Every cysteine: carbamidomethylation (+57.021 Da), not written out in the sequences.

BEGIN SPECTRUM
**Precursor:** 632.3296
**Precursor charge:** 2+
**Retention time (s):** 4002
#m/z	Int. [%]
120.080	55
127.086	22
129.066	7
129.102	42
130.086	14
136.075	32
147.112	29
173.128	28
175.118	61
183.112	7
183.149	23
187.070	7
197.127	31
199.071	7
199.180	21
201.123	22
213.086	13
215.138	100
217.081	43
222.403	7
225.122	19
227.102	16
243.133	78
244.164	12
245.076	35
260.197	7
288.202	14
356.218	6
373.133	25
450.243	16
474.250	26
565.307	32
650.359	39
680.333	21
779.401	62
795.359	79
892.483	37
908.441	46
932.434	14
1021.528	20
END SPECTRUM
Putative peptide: ELLLN[+0.9840]DNYLR
Assignment confidence: 99%
PTMs: deamidation on N5
Calculated monoisotopic mass: 1262.6507 Da
Mass error: -4.8 ppm
Intensity explained: 43%
Cleavages seen: 7 of 9
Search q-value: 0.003
Protein: CCR4-NOT transcription complex subunit 6-like (Cnot6l, Q8VEG6)
Location: 106-115
Assigned peaks: [(215.138, "a2"), (795.359, "y6"), (243.133, "b2"), (175.118, "y1"), (908.441, "y7"), (136.075, "imm Y"), (565.307, "y4"), (680.333, "y5"), (1021.528, "y8"), (225.122, "b2-H2O"), (288.202, "y2"), (356.218, "b3")]

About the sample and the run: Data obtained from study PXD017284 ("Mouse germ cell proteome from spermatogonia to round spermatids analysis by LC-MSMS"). Sample organism: Mus musculus. Digested with trypsin. Acquisition details: instrument Q Exactive HF, fragmentation HCD.